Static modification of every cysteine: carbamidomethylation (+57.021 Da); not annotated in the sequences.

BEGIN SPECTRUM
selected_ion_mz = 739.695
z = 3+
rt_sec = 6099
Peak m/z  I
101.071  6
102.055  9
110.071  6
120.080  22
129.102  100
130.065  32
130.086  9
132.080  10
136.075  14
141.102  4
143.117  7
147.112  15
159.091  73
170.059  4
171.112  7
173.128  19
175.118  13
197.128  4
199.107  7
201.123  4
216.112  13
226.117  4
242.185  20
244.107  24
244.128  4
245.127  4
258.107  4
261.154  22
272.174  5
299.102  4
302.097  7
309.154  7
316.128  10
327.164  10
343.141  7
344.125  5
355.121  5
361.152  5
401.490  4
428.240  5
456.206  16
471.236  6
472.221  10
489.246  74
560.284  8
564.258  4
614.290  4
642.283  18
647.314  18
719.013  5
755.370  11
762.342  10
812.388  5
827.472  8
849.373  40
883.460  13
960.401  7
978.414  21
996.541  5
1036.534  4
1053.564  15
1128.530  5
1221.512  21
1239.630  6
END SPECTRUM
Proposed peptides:
- LKPTQEWIGWESDSAPMNK [very strong, 99%]
Molecular formula: C99H149N25O31S
Calculated monoisotopic mass: 2216.0572 Da
Share of listed intensity explained: 75%
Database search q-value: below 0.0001
Precursor neutral mass: 2216.063 Da
Matched peaks:
101.071 → Imm-Q
102.055 → Imm-E
129.102 → y1-H2O
130.086 → y1-NH3
143.117 → internal IG-CO
147.112 → y1
159.091 → Imm-W
171.112 → internal IG
199.107 → internal PT
216.112 → internal GW-CO
242.185 → b2
244.107 → internal GW
244.128 → y2-NH3
245.127 → y4++
258.107 → internal QE
261.154 → y2
309.154 → internal PTQ-H2O
316.128 → internal EW
327.164 → internal PTQ
343.141 → internal PMN
456.206 → internal PTQE
471.236 → y4-H2O
472.221 → y4-NH3
489.246 → y4
560.284 → y5
642.283 → internal PTQEW
647.314 → y6
755.370 → internal PTQEWI
762.342 → y7
849.373 → y8
883.460 → b7
960.401 → y9-H2O
978.414 → y9
996.541 → b8
1036.534 → b9-NH3
1053.564 → b9
1221.512 → y11

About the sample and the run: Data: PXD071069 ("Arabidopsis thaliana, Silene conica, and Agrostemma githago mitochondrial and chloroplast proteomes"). For digestion, trypsin was used. Peptides were fragmented with HCD and the spectra were recorded on Q Exactive HF.